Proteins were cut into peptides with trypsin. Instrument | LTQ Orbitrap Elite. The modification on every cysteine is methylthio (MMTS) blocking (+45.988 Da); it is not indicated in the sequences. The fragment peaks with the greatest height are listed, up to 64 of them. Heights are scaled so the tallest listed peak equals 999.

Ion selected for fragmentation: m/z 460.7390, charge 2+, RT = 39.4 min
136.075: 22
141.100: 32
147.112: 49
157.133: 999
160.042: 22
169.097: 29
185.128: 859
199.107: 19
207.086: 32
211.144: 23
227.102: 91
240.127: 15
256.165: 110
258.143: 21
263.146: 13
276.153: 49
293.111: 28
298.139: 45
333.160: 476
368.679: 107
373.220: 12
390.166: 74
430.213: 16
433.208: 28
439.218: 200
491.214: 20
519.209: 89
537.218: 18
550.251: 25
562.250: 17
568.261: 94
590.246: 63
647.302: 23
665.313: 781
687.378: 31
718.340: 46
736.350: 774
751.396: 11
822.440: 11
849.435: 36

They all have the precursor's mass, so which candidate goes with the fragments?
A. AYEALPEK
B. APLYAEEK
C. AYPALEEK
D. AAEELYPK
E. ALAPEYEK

E, which is ALAPEYEK.

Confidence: confident, 99%
Assigned peaks:
136.075,immonium Y
141.100,internal-AP-CO
147.112,y1
157.133,a2
169.097,internal-AP
185.128,b2
199.107,internal-PE-CO
227.102,internal-PE
256.165,b3
258.143,y2-H2O
276.153,y2
293.111,internal-EY
298.139,internal-APE
333.160,y5++
368.679,y6++
390.166,internal-PEY
439.218,y3
519.209,internal-PEYE
550.251,y4-H2O
568.261,y4
647.302,y5-H2O
665.313,y5
718.340,y6-H2O
736.350,y6
849.435,y7